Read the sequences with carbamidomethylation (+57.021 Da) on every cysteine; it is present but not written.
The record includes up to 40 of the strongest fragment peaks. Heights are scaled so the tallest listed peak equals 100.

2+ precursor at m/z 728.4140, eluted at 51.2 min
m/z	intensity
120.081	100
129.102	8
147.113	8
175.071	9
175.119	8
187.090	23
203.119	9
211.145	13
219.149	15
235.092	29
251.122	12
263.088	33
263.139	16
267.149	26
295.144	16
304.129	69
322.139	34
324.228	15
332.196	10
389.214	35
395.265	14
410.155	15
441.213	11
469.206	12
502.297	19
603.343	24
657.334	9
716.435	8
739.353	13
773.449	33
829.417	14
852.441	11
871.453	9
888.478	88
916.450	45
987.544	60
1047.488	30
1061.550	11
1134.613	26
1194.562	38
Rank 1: QQILAAISELNAGK
Assignment confidence: 60%
Could also be: PLLAWLRNSTER (10%)
Peaks accounted for (top candidate):
- y1-H2O, 129.10
- y1, 147.11
- y4, 389.21
- y5, 502.30
Probable co-eluting peptide: MMFMSTATAFYR, 2+, precursor 728.82. Ions: y1 175.12, b2 263.09, b3 410.16, y5 657.33, y7 829.42, y8 916.45, y9 1047.49, y10 1194.56

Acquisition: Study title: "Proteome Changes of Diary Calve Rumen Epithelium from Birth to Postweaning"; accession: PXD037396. Organism: Bos taurus. Recorded for this sample: strain: Holstein; material: rumen epithelium. The digest was prepared with trypsin. Peptides were fragmented with HCD and the spectra were recorded on Q Exactive HF.